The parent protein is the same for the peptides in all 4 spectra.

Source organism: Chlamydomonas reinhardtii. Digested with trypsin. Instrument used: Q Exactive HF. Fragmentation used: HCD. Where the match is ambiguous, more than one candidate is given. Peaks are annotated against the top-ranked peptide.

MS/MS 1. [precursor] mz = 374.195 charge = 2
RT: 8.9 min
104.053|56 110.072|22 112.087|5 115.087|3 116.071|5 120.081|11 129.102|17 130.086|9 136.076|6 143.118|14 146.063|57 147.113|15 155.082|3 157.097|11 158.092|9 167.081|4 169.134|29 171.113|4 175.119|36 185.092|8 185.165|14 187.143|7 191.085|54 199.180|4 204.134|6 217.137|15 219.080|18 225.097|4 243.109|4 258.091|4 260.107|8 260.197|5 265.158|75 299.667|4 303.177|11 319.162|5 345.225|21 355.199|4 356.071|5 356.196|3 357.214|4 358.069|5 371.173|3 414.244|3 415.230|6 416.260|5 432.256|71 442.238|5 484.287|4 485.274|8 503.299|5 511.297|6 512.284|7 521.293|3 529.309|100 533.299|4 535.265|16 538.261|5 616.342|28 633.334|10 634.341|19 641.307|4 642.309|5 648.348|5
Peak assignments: 175.119: y1 +R, 345.225: y3 +GL, 432.256: y4 +S, 529.309: y5 +P, 265.158: y5++, 616.342: y6 +S, 219.080: b2 +MS, 158.092: y1-NH3, 414.244: y4-H2O, 415.230: y4-NH3, 511.297: y5-H2O, 512.284: y5-NH3, 299.667: y6-H2O++, 191.085: a2, 143.118: internal GL-CO, 157.097: internal SP-CO, 167.081: internal SP-H2O, 171.113: internal GL, 185.092: internal SP, 355.199: internal PSGL, 104.053: immonium M, 112.087: immonium R-NH3
Match: MSPSGLR (0.99)

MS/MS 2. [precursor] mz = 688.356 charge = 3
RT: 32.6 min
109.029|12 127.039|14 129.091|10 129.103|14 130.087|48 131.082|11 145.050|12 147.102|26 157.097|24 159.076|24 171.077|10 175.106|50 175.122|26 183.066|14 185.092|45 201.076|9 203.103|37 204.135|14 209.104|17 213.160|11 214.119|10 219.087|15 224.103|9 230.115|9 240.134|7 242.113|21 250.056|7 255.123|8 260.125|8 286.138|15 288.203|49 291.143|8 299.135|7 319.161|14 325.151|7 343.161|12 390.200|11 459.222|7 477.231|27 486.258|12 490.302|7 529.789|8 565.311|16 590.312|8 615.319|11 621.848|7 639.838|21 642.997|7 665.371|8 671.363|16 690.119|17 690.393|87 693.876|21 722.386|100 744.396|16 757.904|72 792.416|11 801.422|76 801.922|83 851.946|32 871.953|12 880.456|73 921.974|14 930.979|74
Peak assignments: 175.122: y1 +R, 744.396: y7, 529.789: y10++ +ASR, 565.311: y11++ +A, 621.848: y12++ +L, 665.371: y13++ +S, 693.876: y14++ +G, 722.386: y15++ +G, 757.904: y16++ +A, 801.422: y17++ +S, 851.946: y18++ +T, 880.456: y19++ +G, 930.979: y20++ +T, 203.103: b2 +TT, 792.416: y17-H2O++, 921.974: y20-H2O++, 185.092: b2-H2O, 286.138: b3-H2O, 343.161: b4-H2O, 175.106: a2, 131.082: internal TG-CO, 159.076: internal TG, 230.115: internal AAS, 242.113: internal TTG-H2O, 260.125: internal TTG, 299.135: internal PNS, 801.922: y17++ iso1
Match: TTTGTSAGGSLAASRPNSALSR (0.99)

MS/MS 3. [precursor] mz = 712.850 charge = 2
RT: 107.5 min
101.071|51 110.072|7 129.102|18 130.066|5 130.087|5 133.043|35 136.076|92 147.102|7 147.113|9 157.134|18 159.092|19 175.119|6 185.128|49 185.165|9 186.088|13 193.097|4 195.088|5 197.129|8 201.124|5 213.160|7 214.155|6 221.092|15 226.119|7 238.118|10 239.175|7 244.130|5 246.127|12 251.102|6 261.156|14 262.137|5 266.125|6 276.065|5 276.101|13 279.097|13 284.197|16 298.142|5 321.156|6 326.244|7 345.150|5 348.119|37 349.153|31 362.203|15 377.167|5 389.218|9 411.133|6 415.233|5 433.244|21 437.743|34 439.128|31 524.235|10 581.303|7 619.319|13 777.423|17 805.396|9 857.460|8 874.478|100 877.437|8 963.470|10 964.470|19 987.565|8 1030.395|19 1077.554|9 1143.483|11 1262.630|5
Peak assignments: 147.113: y1 +K, 261.156: y2 +N, 362.203: y3 +T, 433.244: y4 +A, 619.319: y5 +W, 805.396: y6 +W, 963.470: y8 +SA, 221.092: b2 +YG, 349.153: b3 +Q, 129.102: y1-H2O, 130.087: y1-NH3, 244.130: y2-NH3, 415.233: y4-H2O, 193.097: a2, 321.156: a3, 101.071: immonium Q, 136.076: immonium Y, 159.092: immonium W
Match: YGQLSAWWATNK (0.90)
Probable second peptide in the scan: YDC(+57.02)LPPVFATSR, charge 2, m/z 713.35; its peaks: 175.119: y1, 279.097: b2, 439.128: b3, 581.303: y5, 777.423: y7, 874.478: y8, 987.565: y9

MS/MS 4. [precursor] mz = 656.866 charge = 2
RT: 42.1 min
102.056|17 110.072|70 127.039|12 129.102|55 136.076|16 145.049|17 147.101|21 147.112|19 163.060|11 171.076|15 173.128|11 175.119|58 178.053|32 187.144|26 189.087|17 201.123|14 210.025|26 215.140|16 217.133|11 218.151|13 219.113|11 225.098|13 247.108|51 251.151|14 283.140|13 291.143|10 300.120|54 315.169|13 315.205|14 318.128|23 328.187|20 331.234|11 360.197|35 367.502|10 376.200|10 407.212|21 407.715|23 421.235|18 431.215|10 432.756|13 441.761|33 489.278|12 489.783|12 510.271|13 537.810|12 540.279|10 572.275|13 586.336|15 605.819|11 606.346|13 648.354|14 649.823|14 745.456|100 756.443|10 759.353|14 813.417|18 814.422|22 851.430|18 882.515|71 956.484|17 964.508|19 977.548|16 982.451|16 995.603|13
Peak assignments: 175.119: y1 +R, 745.456: y7, 882.515: y8 +H, 441.761: y8++, 995.603: y9 +L, 606.346: y11++ +SE, 189.087: b2 +TS, 318.128: b3 +E, 431.215: b4 +L, 432.756: y8-H2O++, 489.783: y9-NH3++, 171.076: b2-H2O, 300.120: b3-H2O, 648.354: parent-NH3++, 102.056: immonium E, 110.072: immonium H
Match: TSELHSSLLVAR (0.99)

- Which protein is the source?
  Uncharacterized protein (CHLRE_02g091900v5, A0A2K3E1D8).

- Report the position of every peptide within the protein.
  YGQLSAWWATNK (37-48), TSELHSSLLVAR (723-734), MSPSGLR (1007-1013), TTTGTSAGGSLAASRPNSALSR (1065-1086).

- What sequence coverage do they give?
  Residues covered: 53; residues in the protein: 1109; coverage: 5%.